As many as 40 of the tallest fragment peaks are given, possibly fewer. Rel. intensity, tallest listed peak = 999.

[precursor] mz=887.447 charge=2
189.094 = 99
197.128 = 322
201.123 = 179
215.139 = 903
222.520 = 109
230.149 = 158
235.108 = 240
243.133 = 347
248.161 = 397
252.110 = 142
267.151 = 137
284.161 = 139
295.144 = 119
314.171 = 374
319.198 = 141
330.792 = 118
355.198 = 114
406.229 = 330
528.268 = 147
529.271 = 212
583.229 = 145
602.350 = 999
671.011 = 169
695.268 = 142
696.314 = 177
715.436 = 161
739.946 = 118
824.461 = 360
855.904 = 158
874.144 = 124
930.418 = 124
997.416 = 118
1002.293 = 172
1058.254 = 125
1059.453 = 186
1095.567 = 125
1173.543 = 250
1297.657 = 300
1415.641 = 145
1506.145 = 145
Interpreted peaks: internal-PV 197.128 | a2+ 215.139 | y2-H2O+ 230.149 | internal-AY 235.108 | b2+ 243.133 | y2+ 248.161 | internal-HN 252.110 | internal-PVS 284.161 | b3+ 314.171 | y3+ 319.198 | internal-PVSA 355.198 | y4+ 406.229 | y6+ 602.350 | y7+ 715.436 | b9+ 1059.453 | y12+ 1297.657
Candidates:
  EIAYAMEHNIPVSATK: 0.99
PTMs: none | Calculated mass: 1772.8767 Da | Share of listed intensity explained: 59% | Protein: Argininosuccinate synthase (argG, Q8KDE0) | Position in protein: 157-172 | Neutral mass: 1772.879 Da | Specificity: one end was not made by the enzyme | Order not fixed by the main ion series: E1-I2, A5-N9, P11-V12, T15-K16

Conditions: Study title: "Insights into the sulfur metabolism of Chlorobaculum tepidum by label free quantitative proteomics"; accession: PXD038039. Sampled organism(s): Chlorobaculum tepidum TLS. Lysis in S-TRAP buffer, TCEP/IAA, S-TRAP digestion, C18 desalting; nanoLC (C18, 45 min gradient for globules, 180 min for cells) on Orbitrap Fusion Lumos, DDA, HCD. Recorded for this sample: material: whole cell lysate; time: 40 hours post incubation. The protease used was trypsin. The peptide ions were fragmented by HCD.